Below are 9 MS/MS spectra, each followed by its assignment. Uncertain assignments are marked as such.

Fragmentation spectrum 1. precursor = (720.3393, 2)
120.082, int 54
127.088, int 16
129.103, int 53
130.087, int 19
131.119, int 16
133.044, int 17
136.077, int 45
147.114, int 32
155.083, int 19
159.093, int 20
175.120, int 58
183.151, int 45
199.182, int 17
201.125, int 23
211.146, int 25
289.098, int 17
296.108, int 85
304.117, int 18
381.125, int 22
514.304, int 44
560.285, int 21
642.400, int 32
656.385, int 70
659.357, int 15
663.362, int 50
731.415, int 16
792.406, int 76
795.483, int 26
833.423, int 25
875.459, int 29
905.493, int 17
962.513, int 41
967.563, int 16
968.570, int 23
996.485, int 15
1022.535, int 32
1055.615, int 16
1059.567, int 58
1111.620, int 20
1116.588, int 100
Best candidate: C(cam)YGPGIEGQGVFR
Estimated confidence: 99%
Peak assignments: y1 +R = 175.120, y6 = 663.362, y7 +E = 792.406, y8 +I = 905.493, y9 +G = 962.513, y10 +P = 1059.567, y11 +G = 1116.588, b3 +C(cam)YG = 381.125, a1 = 133.044, a2 = 296.108, int(GP-CO) = 127.088, int(GP) = 155.083, F immonium = 120.082, Y immonium = 136.077

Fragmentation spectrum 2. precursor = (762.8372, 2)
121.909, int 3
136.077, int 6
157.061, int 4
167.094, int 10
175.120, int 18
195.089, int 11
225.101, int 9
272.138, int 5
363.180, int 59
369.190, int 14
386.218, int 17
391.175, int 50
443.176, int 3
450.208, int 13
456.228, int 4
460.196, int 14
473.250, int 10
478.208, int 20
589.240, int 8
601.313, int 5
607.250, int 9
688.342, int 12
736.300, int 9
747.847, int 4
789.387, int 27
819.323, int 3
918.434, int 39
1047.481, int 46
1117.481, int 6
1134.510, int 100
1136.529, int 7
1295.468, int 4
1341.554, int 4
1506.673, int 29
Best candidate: VN(-nh3)GHSEETSQSPNR
Estimated confidence: 70%
Peak assignments: y1 +R = 175.120, y3 +PN = 386.218, y4 +S = 473.250, y5 +Q = 601.313, y6 +S = 688.342, y7 +T = 789.387, y8 +E = 918.434, y9 +E = 1047.481, y10 +S = 1134.510, b4 = 391.175, b5 +S = 478.208, b6 +E = 607.250, b7 +E = 736.300, y2-NH3 = 272.138, y3-NH3 = 369.190, y4-NH3 = 456.228, y10-NH3 = 1117.481, b5-H2O = 460.196, b6-H2O = 589.240, a4 = 363.180, int(GH-CO) = 167.094, int(GH) = 195.089, int(HS) = 225.101

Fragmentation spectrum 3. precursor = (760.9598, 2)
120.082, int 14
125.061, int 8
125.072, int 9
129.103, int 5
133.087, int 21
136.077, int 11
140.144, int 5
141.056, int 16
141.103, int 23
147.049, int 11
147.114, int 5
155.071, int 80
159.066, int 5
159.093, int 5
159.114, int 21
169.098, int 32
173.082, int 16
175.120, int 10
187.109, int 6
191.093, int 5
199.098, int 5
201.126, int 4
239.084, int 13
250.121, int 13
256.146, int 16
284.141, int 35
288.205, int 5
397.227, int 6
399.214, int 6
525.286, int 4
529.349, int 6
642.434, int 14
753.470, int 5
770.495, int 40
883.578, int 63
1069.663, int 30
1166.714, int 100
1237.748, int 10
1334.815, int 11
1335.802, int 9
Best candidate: SVPAPWLQIQLLR
Estimated confidence: 90%
Peak assignments: y1 +R = 175.120, y2 +L = 288.205, y4 +QL = 529.349, y5 +I = 642.434, y6 +Q = 770.495, y7 +L = 883.578, y8 +W = 1069.663, y9 +P = 1166.714, y10 +A = 1237.748, y11 +P = 1334.815, b2 +SV = 187.109, y6-NH3 = 753.470, b2-H2O = 169.098, a2 = 159.114, int(PW-CO) = 256.146, int(PW) = 284.141, int(PWL) = 397.227, int(PWLQ) = 525.286, W immonium = 159.093

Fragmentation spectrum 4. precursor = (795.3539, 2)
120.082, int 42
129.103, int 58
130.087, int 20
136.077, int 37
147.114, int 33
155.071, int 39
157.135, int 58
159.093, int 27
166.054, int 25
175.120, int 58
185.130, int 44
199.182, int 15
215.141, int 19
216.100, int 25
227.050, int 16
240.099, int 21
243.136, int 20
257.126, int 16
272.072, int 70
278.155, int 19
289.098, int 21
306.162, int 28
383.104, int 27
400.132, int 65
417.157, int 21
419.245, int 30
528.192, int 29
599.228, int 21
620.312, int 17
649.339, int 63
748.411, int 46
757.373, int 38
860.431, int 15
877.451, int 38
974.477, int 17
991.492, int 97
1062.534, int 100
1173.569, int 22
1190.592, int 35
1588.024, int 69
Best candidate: C(cam)QQ(-nh3)QANEVTEIMR
Estimated confidence: 65%
Competing matches: C(cam)Q(-nh3)QQANEVTEIMR - 5%
Peak assignments (first sequence): y1 +R = 175.120, y2 +M = 306.162, y3 +I = 419.245, y5 +TE = 649.339, y6 +V = 748.411, y7 +E = 877.451, y8 +N = 991.492, y9 +A = 1062.534, y10 +Q = 1190.592, b2 +C(cam)Q = 289.098, b3 +Q(-nh3) = 400.132, b4 +Q = 528.192, b5 +A = 599.228, y7-NH3 = 860.431, y8-NH3 = 974.477, y10-NH3 = 1173.569, b2-NH3 = 272.072, b3-NH3 = 383.104, int(EI-CO) = 215.141, int(QQ(-nh3)) = 240.099, int(EI) = 243.136

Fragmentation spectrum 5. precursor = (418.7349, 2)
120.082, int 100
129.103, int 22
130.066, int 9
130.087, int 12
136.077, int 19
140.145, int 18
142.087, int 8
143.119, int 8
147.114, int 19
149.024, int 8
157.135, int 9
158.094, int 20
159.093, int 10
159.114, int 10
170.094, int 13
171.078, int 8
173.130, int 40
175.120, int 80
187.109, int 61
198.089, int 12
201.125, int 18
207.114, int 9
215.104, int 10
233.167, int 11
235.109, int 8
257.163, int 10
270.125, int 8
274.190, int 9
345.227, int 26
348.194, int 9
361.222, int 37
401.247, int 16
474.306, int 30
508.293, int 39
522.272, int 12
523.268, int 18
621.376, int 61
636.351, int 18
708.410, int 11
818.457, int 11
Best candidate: GASIFSVR
Estimated confidence: 50%
Competing matches: QSFLSVR - 35%
Peak assignments (first sequence): y1 +R = 175.120, y2 +V = 274.190, y3 +S = 361.222, y4 +F = 508.293, y5 +I = 621.376, y6 +S = 708.410, y1-NH3 = 158.094, y2-NH3 = 257.163, b3-H2O = 198.089, int(SV-CO) = 159.114, int(SI-CO) = 173.130, int(SV) = 187.109, int(SI) = 201.125, int(FS-CO) = 207.114, int(FS) = 235.109, int(SIF) = 348.194, F immonium = 120.082

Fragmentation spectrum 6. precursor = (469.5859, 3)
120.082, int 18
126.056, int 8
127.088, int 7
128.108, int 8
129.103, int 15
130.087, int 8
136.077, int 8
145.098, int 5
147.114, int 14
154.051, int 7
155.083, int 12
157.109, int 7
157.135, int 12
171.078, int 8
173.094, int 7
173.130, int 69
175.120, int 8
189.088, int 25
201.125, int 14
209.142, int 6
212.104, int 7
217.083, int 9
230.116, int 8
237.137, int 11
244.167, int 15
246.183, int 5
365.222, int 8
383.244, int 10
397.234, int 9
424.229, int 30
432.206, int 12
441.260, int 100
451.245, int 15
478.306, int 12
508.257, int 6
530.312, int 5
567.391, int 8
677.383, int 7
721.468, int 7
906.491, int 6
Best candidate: TVATQTQFFHVK
Estimated confidence: 99%
Peak assignments: y1 +K = 147.114, y2 +V = 246.183, y3 +H = 383.244, y4 +F = 530.312, y5 +F = 677.383, y7 +TQ = 906.491, b2 +TV = 201.125, y1-H2O = 129.103, y1-NH3 = 130.087, a2 = 173.130, a3 = 244.167, int(FFH) = 432.206, F immonium = 120.082

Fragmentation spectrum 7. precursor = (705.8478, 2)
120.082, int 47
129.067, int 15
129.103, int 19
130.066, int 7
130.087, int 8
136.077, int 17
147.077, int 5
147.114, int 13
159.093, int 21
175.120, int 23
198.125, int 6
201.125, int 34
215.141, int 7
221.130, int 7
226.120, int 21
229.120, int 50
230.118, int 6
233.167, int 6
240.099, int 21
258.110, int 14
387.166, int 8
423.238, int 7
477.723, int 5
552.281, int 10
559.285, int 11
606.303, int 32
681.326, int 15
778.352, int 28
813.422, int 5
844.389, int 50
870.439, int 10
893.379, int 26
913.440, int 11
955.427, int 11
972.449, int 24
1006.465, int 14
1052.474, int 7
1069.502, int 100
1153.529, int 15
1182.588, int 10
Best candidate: VELPQYEETFR
Estimated confidence: 99%
Peak assignments: y1 +R = 175.120, y3 +TF = 423.238, y4 +E = 552.281, y5 +E = 681.326, y6 +Y = 844.389, y7 +Q = 972.449, y8 +P = 1069.502, y9 +L = 1182.588, b2 +VE = 229.120, y7-NH3 = 955.427, y7-H2O++ = 477.723, y8-NH3 = 1052.474, a2 = 201.125, int(PQ-CO) = 198.125, int(PQ) = 226.120, F immonium = 120.082, Y immonium = 136.077

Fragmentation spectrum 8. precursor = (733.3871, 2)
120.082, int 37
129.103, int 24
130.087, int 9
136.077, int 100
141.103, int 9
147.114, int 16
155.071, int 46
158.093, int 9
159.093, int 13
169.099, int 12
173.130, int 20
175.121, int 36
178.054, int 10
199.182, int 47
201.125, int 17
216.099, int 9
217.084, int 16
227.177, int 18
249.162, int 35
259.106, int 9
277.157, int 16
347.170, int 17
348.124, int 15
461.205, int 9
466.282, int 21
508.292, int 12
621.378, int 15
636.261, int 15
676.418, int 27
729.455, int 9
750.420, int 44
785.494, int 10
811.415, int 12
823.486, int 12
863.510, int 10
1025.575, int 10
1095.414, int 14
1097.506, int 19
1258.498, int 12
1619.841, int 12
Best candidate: LPDDTTFPLPPPR
Estimated confidence: 75%
Peak assignments: y1 +R = 175.121, y4 +PPP = 466.282, y6 +PL = 676.418, y7 +F = 823.486, y9 +TT = 1025.575, y1-NH3 = 158.093, F immonium = 120.082

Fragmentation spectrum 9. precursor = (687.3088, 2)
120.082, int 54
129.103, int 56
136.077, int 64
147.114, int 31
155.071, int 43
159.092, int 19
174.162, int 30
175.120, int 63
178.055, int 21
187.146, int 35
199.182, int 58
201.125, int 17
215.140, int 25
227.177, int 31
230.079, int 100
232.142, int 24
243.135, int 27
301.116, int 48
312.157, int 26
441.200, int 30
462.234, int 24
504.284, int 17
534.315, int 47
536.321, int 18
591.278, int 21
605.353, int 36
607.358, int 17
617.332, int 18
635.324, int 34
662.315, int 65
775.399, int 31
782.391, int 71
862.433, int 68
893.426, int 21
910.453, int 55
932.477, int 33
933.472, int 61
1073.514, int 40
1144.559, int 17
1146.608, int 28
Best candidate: DNAYQFMLTDR
Estimated confidence: 99%
Peak assignments: y1 +R = 175.120, y4 +LTD = 504.284, y5 +M = 635.324, y6 +F = 782.391, y7 +Q = 910.453, y8 +Y = 1073.514, y9 +A = 1144.559, b2 +DN = 230.079, b3 +A = 301.116, y7-NH3 = 893.426, F immonium = 120.082, Y immonium = 136.077

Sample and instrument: Sample from Homo sapiens. Digestion enzyme: trypsin. MS/MS acquired on Q Exactive. The software merged each recognised isotope cluster into one peak at charge 1.